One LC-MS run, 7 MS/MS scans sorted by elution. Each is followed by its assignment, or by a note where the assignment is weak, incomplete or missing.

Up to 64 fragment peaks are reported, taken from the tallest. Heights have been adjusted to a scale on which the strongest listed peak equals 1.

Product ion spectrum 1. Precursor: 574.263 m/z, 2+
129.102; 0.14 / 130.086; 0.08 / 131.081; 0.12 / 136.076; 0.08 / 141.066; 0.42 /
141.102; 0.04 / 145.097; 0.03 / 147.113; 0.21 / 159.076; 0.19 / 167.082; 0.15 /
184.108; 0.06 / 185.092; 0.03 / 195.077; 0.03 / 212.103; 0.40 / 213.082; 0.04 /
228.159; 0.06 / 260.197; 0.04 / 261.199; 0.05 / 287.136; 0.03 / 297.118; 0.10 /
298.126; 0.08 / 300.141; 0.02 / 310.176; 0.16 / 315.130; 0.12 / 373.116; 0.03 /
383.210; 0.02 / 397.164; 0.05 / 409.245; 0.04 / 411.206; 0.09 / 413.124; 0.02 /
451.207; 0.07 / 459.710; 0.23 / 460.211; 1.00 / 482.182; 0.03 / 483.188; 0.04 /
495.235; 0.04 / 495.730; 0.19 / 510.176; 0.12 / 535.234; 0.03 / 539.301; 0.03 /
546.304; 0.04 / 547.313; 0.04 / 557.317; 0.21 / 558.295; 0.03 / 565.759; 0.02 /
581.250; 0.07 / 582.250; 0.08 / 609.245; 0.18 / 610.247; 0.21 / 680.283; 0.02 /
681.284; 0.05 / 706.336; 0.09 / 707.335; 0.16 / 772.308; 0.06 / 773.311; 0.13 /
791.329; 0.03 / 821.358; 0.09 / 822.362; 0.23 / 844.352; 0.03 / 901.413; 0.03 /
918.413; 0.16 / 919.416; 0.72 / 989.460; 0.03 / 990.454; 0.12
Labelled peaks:
147.113 → y1+ +K
310.176 → y2+ +Y
409.245 → y3+ +V
546.304 → y4+ +H
706.336 → y5+ +C[Carbamidomethyl]
821.358 → y6+ +D
918.413 → y7+ +P
459.710 → y7++
989.460 → y8+ +A
495.235 → y8++
159.076 → b2+ +GT
129.102 → y1-H2O+
130.086 → y1-NH3+
141.066 → b2-H2O+
212.103 → b3-H2O+
131.081 → a2+
373.116 → int(PDC[Carbamidomethyl])
397.164 → int(C[Carbamidomethyl]HV)
413.124 → int(DC[Carbamidomethyl]H)
510.176 → int(PDC[Carbamidomethyl]H)
609.245 → int(PDC[Carbamidomethyl]HV)
772.308 → int(PDC[Carbamidomethyl]HVY)
136.076 → immonium Y
Sequences that fit:
1. GTAPDC[Carbamidomethyl]HVYK (99%)
Precursor neutral mass: 1146.511 Da; Termini: one end was not made by the enzyme

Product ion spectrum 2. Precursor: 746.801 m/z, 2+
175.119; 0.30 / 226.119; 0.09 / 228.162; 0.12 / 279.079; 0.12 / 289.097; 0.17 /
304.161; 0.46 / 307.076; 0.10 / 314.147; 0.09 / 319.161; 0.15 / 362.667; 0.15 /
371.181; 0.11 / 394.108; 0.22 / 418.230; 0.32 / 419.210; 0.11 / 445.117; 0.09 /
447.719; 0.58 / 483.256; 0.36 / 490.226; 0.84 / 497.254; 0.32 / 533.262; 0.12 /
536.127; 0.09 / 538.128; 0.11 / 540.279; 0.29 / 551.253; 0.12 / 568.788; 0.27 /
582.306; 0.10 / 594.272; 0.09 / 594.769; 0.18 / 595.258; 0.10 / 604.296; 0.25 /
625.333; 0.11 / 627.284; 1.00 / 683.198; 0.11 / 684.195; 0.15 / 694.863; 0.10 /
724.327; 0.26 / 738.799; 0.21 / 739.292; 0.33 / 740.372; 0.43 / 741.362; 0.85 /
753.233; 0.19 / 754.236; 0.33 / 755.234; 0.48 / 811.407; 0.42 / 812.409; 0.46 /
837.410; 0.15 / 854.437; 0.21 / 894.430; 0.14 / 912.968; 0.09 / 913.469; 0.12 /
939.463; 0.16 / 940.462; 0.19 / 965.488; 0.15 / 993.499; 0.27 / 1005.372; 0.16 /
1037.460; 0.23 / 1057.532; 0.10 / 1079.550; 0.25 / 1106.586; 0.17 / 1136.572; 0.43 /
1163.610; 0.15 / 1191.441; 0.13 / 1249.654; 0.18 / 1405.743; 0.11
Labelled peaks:
175.119 → y1+ +R
304.161 → y2+ +E
490.226 → y4+ +GE
627.284 → y5+ +H
740.372 → y6+ +L
811.407 → y7+ +A
939.463 → y8+ +Q
307.076 → b2+ +C[Pyro-carbamidomethyl]Y
394.108 → b3+ +S
753.233 → b6+ +C[Carbamidomethyl]QA
536.127 → b4-H2O+
279.079 → a2+
Sequences that fit:
1. C[Pyro-carbamidomethyl]YSC[Carbamidomethyl]QALHGEER (75%)
Precursor neutral mass: 1491.587 Da

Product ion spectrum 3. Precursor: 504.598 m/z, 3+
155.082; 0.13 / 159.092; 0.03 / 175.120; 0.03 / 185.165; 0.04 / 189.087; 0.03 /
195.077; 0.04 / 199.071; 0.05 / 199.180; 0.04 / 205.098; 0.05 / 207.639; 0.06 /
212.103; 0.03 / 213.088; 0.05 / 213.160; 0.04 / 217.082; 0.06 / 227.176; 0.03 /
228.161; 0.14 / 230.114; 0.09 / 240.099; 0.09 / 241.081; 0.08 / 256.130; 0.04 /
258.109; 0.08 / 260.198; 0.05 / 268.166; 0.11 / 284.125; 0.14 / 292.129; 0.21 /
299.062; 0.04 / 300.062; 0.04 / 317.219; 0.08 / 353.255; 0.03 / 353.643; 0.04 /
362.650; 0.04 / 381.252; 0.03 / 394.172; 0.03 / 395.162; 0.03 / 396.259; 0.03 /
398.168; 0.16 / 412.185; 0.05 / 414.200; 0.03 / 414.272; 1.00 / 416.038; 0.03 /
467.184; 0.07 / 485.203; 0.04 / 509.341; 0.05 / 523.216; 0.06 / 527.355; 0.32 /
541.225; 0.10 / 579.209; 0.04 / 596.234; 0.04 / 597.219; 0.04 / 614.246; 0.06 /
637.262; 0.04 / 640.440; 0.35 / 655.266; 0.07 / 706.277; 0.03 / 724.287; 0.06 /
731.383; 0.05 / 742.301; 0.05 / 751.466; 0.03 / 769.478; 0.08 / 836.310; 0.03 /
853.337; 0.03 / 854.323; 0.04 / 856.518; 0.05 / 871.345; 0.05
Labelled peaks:
260.198 → y2+ +LK
317.219 → y3+ +G
414.272 → y4+ +P
207.639 → y4++
527.355 → y5+ +L
640.440 → y6+ +I
769.478 → y7+ +E
856.518 → y8+ +S
258.109 → b2+ +QE
412.185 → b4+ +PG
541.225 → b5+ +E
655.266 → b6+ +N
742.301 → b7+ +S
871.345 → b8+ +E
396.259 → y4-H2O+
751.466 → y7-H2O+
240.099 → b2-H2O+
241.081 → b2-NH3+
394.172 → b4-H2O+
395.162 → b4-NH3+
523.216 → b5-H2O+
637.262 → b6-H2O+
724.287 → b7-H2O+
853.337 → b8-H2O+
854.323 → b8-NH3+
230.114 → a2+
155.082 → int(PG)
189.087 → int(SE-CO)
199.071 → int(SE-H2O)
199.180 → int(IL-CO)
217.082 → int(SE)
227.176 → int(IL)
268.166 → int(LPG)
284.125 → int(EPG)
381.252 → int(ILPG)
398.168 → int(PGEN)
485.203 → int(PGENS)
614.246 → int(PGENSE)
Sequences that fit:
1. QEPGENSEILPGLK picked at isotope +1 (99%)
Precursor neutral mass: 1510.772 Da (M+1 peak)

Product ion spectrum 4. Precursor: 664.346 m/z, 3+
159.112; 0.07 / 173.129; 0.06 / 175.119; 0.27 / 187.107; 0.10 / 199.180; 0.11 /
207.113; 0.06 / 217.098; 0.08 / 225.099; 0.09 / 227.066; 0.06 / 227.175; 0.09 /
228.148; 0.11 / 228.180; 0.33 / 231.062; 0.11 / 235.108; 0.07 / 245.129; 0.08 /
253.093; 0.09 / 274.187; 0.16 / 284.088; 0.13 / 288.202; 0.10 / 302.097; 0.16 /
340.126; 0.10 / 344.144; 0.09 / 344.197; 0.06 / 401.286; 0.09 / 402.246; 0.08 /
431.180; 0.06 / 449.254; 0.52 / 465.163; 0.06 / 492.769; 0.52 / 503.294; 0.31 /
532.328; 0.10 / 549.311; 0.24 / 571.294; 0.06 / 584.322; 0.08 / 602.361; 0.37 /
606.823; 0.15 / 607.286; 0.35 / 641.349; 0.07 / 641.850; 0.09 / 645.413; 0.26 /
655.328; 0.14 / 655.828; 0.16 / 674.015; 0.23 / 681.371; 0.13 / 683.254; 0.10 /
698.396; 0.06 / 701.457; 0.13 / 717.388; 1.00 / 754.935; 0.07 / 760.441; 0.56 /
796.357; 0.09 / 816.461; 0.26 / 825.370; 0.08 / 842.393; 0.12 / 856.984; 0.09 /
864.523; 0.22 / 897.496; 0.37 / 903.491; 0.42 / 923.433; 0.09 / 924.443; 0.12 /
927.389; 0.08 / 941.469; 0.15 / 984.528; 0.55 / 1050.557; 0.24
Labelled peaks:
175.119 → y1+ +R
288.202 → y2+ +L
402.246 → y3+ +N
503.294 → y4+ +T
602.361 → y5+ +V
717.388 → y6+ +D
816.461 → y7+ +V
903.491 → y8+ +S
1050.557 → y9+ +F
227.175 → b2+ +IL
842.393 → b8+
941.469 → b9+ +V
825.370 → b8-NH3+
924.443 → b9-NH3+
199.180 → a2+
Sequences that fit:
1. ILSQNNN[Deamidated]GVFSVDVTNLR (45%)
2. ILSQNN[Deamidated]NGVFSVDVTNLR (25%)
3. ILSQN[Deamidated]NNGVFSVDVTNLR (20%)
4. ILSQ[Deamidated]NNNGVFSVDVTNLR (5%)
Precursor neutral mass: 1990.016 Da

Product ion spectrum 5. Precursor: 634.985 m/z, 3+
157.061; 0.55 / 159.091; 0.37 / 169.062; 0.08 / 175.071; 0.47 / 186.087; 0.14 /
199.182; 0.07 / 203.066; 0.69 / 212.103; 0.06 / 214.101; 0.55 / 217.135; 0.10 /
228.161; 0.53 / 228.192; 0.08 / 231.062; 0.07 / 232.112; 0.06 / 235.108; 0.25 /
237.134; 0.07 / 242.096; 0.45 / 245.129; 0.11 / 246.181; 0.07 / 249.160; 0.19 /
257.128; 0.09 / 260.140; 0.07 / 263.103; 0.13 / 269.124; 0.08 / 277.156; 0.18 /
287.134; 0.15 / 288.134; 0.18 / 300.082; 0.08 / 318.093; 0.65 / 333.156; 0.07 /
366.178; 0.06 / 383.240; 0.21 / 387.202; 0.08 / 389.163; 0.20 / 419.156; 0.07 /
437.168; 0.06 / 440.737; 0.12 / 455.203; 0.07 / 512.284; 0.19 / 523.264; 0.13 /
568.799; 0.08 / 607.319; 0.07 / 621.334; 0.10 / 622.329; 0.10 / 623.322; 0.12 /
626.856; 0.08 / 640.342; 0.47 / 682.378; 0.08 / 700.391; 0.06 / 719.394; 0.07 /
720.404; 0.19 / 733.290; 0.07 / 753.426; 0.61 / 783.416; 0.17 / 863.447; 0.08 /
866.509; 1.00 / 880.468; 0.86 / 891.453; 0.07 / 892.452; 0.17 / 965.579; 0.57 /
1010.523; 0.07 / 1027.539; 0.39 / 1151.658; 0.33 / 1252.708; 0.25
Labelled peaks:
246.181 → y2+ +VK
383.240 → y3+ +H
512.284 → y4+ +E
640.342 → y5+ +Q
753.426 → y6+ +I
866.509 → y7+ +L
965.579 → y8+ +V
1151.658 → y9+ +W
1252.708 → y10+ +T
626.856 → y10++
719.394 → y12++ +GQ
203.066 → b2+ +SD
318.093 → b3+ +D
622.329 → y5-H2O+
682.378 → y11-NH3++
300.082 → b3-H2O+
175.071 → a2+
186.087 → int(GQ)
231.062 → int(DD)
235.108 → int(DF-CO)
237.134 → int(HV)
260.140 → int(TW-CO)
263.103 → int(DF)
269.124 → int(GQT-H2O)
287.134 → int(GQT)
288.134 → int(TW)
333.156 → int(FGQ)
366.178 → int(EHV)
387.202 → int(TWV)
159.091 → immonium W
Sequences that fit:
1. SDDFGQTWVLIQEHVK picked at isotope +1 (99%)
Precursor neutral mass: 1901.933 Da (M+1 peak)

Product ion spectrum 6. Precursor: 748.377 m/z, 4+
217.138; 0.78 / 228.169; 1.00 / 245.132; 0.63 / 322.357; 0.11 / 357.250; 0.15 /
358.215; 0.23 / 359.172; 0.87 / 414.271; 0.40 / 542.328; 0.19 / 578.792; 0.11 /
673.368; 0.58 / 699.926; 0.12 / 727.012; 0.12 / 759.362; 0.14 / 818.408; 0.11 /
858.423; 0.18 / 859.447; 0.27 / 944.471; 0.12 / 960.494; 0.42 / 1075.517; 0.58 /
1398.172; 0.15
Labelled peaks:
357.250 → y3+ +PLK
414.271 → y4+ +G
542.328 → y5+ +Q
673.368 → y6+ +M
859.447 → y7+ +W
960.494 → y8+ +T
1075.517 → y9+ +D
245.132 → b2+ +ML
358.215 → b3+ +L
578.792 → y10-H2O++
217.138 → a2+
Sequences that fit:
1. MLLADQGQSWKEEVVTVDTWMQGPLK picked at isotope +1 (90%)
Precursor neutral mass: 2989.479 Da (M+1 peak)

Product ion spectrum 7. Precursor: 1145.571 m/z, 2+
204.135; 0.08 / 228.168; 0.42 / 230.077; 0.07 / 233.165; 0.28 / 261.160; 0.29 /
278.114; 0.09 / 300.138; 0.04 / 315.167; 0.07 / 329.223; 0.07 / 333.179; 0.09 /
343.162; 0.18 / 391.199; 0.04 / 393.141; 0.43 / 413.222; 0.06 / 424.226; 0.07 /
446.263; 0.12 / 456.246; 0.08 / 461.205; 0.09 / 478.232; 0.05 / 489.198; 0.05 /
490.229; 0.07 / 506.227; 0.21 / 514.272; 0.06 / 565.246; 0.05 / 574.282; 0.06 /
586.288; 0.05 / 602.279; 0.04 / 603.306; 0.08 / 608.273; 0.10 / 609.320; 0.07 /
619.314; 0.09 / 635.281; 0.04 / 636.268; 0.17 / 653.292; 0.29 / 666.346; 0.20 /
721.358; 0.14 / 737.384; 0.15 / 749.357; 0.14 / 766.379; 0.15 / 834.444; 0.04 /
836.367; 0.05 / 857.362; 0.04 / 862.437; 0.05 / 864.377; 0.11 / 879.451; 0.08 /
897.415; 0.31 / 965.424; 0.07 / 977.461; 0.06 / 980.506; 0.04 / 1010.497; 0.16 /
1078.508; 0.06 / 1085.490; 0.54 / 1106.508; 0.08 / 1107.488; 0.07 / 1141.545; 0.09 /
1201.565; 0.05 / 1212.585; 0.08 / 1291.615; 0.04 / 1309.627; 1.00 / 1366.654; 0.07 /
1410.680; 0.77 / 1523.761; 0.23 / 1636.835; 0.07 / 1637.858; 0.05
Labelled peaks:
204.135 → y2+ +GK
333.179 → y3+ +E
446.263 → y4+ +L
609.320 → y5+ +Y
666.346 → y6+ +G
737.384 → y7+ +A
897.415 → y8+ +C[Carbamidomethyl]
1010.497 → y9+ +I
1141.545 → y10+ +M
1212.585 → y11+ +A
1309.627 → y12+ +P
1410.680 → y13+ +T
1523.761 → y14+ +I
1636.835 → y15+ +L
261.160 → b2+ +FI
424.226 → b3+ +Y
653.292 → b5+ +ND
766.379 → b6+ +L
879.451 → b7+ +I
980.506 → b8+ +T
315.167 → y3-H2O+
1291.615 → y12-H2O+
635.281 → b5-H2O+
636.268 → b5-NH3+
749.357 → b6-NH3+
862.437 → b7-NH3+
233.165 → a2+
230.077 → int(ND)
278.114 → int(YN)
300.138 → int(PAM)
343.162 → int(NDL)
391.199 → int(IYN)
393.141 → int(YND)
413.222 → int(PAMI)
456.246 → int(NDLI)
506.227 → int(IYND)
Sequences that fit:
1. FIYNDLITPAMIC[Carbamidomethyl]AGYLEGK picked at isotope +1 (99%)
Precursor neutral mass: 2289.127 Da (M+1 peak)

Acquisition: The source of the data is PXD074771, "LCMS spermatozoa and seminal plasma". Sample source (organism): Equus caballus. Recorded for this sample: material: seminal plasma. Digestion protease: trypsin. Precursors were fragmented using HCD; instrument: Q Exactive HF.